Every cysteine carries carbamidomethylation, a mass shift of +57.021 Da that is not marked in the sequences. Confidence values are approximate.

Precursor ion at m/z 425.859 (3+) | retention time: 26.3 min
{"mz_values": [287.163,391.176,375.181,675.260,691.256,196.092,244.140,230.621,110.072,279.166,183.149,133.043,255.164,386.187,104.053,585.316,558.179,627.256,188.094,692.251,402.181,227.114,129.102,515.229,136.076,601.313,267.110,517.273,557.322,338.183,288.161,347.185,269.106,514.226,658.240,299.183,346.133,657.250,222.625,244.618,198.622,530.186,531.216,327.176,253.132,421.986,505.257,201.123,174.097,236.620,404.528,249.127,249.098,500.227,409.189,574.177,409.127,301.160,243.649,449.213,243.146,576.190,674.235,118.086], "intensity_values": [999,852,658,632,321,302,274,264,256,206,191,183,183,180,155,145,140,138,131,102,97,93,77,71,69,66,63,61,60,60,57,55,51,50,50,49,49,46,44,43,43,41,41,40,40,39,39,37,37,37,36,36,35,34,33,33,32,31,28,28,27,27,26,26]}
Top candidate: SRM[Oxidation]PICEHMV (99%)
PTMs: oxidation on M3
Chemical formula: C51H86N16O16S3
Bond coverage: 8 of 9
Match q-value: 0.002
Protein's organism: Homo sapiens
Observed mass: 1274.555 Da
Order not fixed by the main ion series: S1-R2
Annotated peaks: 104.053 = imm M | 110.072 = imm H | 118.086 = y1 | 133.043 = imm C(cam) | 196.092 = b3++ | 227.114 = b2-NH3 | 244.140 = b2 | 244.618 = b4++ | 249.127 = y2 | 301.160 = b5++ | 327.176 = b3-CH4SO | 386.187 = y3 | 391.176 = b3 | 404.528 = p-CH4SO+++ | 514.226 = b8++ | 515.229 = y4 | 558.179 = int. CEHM | 601.313 = b5 | 657.250 = y5-H2O | 675.260 = y5

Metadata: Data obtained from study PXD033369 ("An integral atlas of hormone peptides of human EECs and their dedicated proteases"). Material from Homo sapiens was analysed. Sample preparation did not include digestion with a protease. The peptides were measured on Orbitrap Exploris 480.